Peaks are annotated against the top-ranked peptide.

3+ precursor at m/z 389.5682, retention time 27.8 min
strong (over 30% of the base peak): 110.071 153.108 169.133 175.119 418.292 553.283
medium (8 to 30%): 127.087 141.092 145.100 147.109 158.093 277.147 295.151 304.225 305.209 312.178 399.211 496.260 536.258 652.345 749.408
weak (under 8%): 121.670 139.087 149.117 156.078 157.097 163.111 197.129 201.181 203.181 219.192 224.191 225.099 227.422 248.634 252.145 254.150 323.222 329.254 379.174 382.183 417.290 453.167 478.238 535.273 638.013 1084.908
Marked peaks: 175.119 (y1); 312.178 (y2); 399.211 (y3); 496.260 (y4); 248.634 (y4(2+)); 553.283 (y5); 277.147 (y5(2+)); 652.345 (y6); 749.408 (y7); 418.292 (b1); 158.093 (y1-NH3); 295.151 (y2-NH3); 382.183 (y3-NH3); 535.273 (y5-H2O); 536.258 (y5-NH3); 157.097 (internal-VG); 169.133 (internal-PV-CO); 197.129 (internal-PV); 225.099 (internal-SH); 254.150 (internal-PVG); 379.174 (internal-GPSH); 110.071 (immonium H)
First choice: (+304.21)-LPVGPSHR
Confidence: firm
PTMs: an iTRAQ 8-plex tag on the N-terminus; Formula: C45[13C]7H87N16[15N]O13; Calculated monoisotopic mass: 1165.6874 Da; Protein match: NADH dehydrogenase [ubiquinone] 1 alpha subcomplex subunit 7 (NDUFA7, A0A452DZI9); Stretches of unproven order: none

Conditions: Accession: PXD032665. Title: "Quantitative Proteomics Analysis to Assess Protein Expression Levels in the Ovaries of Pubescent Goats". The specimen is from Capra hircus. Protease for the digest: trypsin. Acquired on Q Exactive HF.